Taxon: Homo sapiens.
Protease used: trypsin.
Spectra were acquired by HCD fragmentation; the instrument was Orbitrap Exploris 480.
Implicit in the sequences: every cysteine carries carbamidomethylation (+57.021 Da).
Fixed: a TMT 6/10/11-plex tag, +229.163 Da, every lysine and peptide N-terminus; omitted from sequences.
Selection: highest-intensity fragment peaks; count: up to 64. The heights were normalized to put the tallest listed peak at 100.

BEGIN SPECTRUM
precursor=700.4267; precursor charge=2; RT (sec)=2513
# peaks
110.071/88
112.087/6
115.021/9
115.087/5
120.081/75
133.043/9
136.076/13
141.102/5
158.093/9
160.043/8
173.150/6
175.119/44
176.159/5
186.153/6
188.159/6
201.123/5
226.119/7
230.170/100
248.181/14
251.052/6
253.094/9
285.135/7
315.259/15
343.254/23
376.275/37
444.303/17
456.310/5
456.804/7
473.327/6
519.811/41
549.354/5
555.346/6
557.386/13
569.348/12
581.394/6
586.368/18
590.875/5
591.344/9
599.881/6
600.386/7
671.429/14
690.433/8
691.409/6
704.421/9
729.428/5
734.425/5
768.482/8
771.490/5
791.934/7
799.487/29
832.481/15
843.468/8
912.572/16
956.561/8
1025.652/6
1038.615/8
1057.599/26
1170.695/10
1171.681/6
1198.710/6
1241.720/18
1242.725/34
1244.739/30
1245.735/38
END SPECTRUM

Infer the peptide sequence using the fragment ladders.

Precursor at m/z 700.4267 and 2+, hence neutral mass 1398.839 Da.

Starting from water plus a proton (19.018), the y series reads from the C-terminus:
y1 175.119: +156.101 = R
y ion 729.428: +554.309 = a gap that this step does not resolve
y ion 843.468: +114.040 = N
y ion 956.561: +113.093 = L/I
y ion 1057.599: +101.038 = T
MH+ minus the last y ion: 342.25 = L/I with the terminal +229.16

We read the b series from the N-terminus, starting from a proton (1.007):
b1 343.254: +342.247 = L/I with the terminal +229.16
b2 444.303: +101.049 = T
b3 557.386: +113.083 = L/I
b4 671.429: +114.043 = N
b5 799.487: +128.058 = Q
b6 912.572: +113.085 = L/I
b7 1025.652: +113.080 = L/I
(MH+ - H2O) less the final b ion: 356.18 = a gap that this step does not resolve

Across the two ladders, b 1025.652 to the complement of y 175.119: 200.08 = possibly A + E

These singly charged ions give only part of the sequence: LTLNQLL<200.08>R. Leu and Ile weigh the same, so both are written L.

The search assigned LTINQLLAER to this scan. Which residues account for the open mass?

200.08: AE, 200.080 by calculation
Its calculated mass is 1398.840 Da, and the precursor gives 1398.839.

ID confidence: almost certain
Assigned peaks:
imm R-NH3	112.087
y(1)-NH3	158.093
y(1)	175.119
whole tag	230.170
a(1)	315.259
b(1)	343.254
b(2)	444.303
b(3)	557.386
b(4)	671.429
y(6)	729.428
a(5)	771.490
b(5)	799.487
y(7)	843.468
b(6)	912.572
y(8)	956.561
b(7)	1025.652
y(9)	1057.599